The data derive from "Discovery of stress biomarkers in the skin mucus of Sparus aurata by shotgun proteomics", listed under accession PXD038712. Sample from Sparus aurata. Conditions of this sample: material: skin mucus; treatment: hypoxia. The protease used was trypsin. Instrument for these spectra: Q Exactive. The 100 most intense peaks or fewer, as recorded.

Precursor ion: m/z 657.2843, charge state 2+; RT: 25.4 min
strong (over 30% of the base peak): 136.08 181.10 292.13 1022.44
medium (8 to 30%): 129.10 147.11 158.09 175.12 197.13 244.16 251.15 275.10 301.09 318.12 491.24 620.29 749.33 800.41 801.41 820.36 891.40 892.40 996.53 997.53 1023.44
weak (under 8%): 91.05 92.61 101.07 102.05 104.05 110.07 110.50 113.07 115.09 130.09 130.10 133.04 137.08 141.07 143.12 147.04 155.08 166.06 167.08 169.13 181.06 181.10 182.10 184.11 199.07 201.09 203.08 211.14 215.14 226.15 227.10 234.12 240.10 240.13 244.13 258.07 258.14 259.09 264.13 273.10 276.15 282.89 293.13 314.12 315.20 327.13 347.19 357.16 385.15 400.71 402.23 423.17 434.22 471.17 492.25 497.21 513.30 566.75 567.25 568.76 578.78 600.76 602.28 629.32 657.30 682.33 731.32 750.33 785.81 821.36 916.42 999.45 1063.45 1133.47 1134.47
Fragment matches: 101.07 immonium Q, 102.05 immonium E, 104.05 immonium M, 129.10 y1-H2O+, 130.09 y1-NH3+, 136.08 immonium Y, 137.08 immonium Y iso1, 147.11 y1+, 201.09 internal AE, 203.08 internal MA, 258.14 y2-H2O+, 259.09 internal EE, 264.13 a2+, 275.10 b2-NH3+, 276.15 y2+, 292.13 b2+, 293.13 b2+ iso1, 347.19 y3+, 423.17 b3+, 434.22 y4+, 491.24 y5+, 492.25 y5+ iso1, 566.75 y11-H2O++, 567.25 y11-H2O++ iso1, 602.28 y6-H2O+, 620.29 y6+, 731.32 y7-H2O+, 749.33 y7+, 750.33 y7+ iso1, 820.36 y8+, 821.36 y8+ iso1, 891.40 y9+, 892.40 y9+ iso1, 1022.44 y10+, 1023.44 y10+ iso1, 1133.47 y11-NH3+, 1134.47 y11-NH3+ iso1
Suggested sequence: YQMAAEEGSAEK
Confidence: secure, 99%
Lower-ranked matches: none close
Modifications: none
Calculated mass: 1312.5605 Da